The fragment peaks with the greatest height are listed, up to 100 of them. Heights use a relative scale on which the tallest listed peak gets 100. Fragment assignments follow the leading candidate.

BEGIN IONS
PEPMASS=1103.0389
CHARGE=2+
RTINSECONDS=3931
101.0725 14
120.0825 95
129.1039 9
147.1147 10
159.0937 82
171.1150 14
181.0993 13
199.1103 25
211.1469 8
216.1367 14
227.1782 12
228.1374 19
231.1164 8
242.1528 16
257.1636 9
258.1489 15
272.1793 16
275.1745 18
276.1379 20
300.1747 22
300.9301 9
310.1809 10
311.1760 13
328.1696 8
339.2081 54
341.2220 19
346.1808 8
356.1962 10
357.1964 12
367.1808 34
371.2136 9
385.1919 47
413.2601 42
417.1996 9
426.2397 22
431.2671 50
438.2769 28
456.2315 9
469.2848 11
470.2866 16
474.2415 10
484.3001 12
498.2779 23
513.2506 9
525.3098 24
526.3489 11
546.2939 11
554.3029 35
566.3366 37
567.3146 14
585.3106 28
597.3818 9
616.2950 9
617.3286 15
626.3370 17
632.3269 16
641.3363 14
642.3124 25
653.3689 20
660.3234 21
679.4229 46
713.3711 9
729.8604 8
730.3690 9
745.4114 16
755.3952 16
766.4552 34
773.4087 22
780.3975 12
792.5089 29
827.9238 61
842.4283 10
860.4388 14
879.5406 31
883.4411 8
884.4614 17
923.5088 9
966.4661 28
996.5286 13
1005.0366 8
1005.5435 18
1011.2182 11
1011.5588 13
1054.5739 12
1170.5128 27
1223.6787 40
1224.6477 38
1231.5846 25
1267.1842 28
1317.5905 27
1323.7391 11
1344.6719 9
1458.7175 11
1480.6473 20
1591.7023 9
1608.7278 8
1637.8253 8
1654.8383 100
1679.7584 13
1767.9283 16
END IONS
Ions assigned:
147.1147  y1
310.1809  y2
554.3029  y4
641.3363  y5
883.4411  y7
1170.5128  y10
1317.5905  y11
1480.6473  y12
1608.7278  y13
1679.7584  y14
227.1782  b2
413.2601  b3
526.3489  b4
597.3818  b5
129.1039  y1-H2O
1591.7023  y13-NH3
371.2136  internal WLA
484.3001  internal LWLA
101.0725  Q immonium
120.0825  F immonium
159.0937  W immonium
Shortlist:
- LLWLAQYFGDDNQSPFYK, 90%
Matched intensity: 23%
Neutral mass: 2204.063 Da
Order not fixed by the main ion series: G9-D11, N12-Q13, P15-F16

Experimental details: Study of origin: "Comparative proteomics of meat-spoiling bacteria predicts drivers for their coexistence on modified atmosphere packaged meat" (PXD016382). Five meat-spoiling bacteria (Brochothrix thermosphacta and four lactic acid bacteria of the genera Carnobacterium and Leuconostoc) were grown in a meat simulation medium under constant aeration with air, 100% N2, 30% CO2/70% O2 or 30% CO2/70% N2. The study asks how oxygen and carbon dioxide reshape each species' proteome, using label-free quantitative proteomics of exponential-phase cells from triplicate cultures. Conditions of this sample: material: bacterial cells; medium: meat simulation medium; time: exponential growth phase. Proteolytic enzyme: trypsin. For these measurements the instrument was Q Exactive HF-X and fragmentation was done by HCD.